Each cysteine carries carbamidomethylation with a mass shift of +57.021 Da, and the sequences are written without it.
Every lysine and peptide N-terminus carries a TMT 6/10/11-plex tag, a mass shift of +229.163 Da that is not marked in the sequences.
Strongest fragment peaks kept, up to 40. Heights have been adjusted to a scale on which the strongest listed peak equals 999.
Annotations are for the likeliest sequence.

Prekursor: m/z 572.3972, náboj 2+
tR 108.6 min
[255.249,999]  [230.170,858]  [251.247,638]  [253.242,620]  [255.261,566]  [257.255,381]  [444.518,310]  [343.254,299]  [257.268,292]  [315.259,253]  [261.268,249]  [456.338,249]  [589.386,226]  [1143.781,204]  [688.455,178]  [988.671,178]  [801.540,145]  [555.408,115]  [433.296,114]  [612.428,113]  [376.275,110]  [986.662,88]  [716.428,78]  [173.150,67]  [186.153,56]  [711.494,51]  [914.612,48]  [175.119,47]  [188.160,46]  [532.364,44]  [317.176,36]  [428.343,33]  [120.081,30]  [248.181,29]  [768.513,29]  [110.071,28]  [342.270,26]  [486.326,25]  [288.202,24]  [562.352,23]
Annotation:
cleaved tag 230.170
a1 315.259
b1 343.254
y1 376.275
a2 428.343
y2 433.296
b2 456.338
y3 532.364
b3 555.408
y4 589.386
b4 612.428
y5 688.455
b5 711.494
b6 768.513
y6 801.540
parent 1143.781
Ranking:
1) ILVGVGK 98%
Modified residues: only the fixed ones | Precursor mass error: +0.5 ppm | Intensity explained: 38% | Observed mass: 1142.780 Da | Order not fixed by the main ion series: none

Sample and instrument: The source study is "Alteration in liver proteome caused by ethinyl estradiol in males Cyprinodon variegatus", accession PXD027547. Sample from Cyprinodon variegatus. Conditions of this sample: run type: fraction series; material: liver; sex: male; TMT mix: 5 ethinyl estradiol 100 ng/L pools and 5 solvent control (DMSO) pools; time: 7 days exposure. The proteins underwent trypsin digestion. What were the spectra measured on? LTQ Orbitrap Elite.